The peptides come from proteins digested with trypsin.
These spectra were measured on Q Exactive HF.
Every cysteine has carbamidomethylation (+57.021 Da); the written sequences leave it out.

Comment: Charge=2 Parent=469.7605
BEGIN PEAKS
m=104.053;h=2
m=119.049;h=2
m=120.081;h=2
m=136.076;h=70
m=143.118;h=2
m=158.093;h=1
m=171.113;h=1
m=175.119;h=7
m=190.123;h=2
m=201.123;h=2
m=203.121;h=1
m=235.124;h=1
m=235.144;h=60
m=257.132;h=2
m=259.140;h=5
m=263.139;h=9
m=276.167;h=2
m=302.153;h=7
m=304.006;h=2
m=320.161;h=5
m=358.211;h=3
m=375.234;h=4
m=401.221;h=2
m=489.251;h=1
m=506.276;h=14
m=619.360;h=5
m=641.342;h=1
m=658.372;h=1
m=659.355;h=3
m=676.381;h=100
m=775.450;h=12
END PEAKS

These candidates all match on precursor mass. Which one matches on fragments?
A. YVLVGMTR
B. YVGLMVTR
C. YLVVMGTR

Candidate B. Per candidate, the matched b and y ions number 5 for A, 9 for B and 3 for C.

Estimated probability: 99%
Identified fragments: {"y1": 175.119, "y2": 276.167, "y3": 375.234, "y4": 506.276, "y5": 619.360, "y6": 676.381, "y7": 775.450, "b2": 263.139, "b3": 320.161, "y1-NH3": 158.093, "y2-NH3": 259.140, "y3-NH3": 358.211, "y4-NH3": 489.251, "y6-H2O": 658.372, "y6-NH3": 659.355, "b3-H2O": 302.153, "a2": 235.144, "internal-GL-CO": 143.118, "internal-GL": 171.113, "internal-VT": 201.123, "internal-VGLM": 401.221, "imm(M)": 104.053, "imm(Y)": 136.076}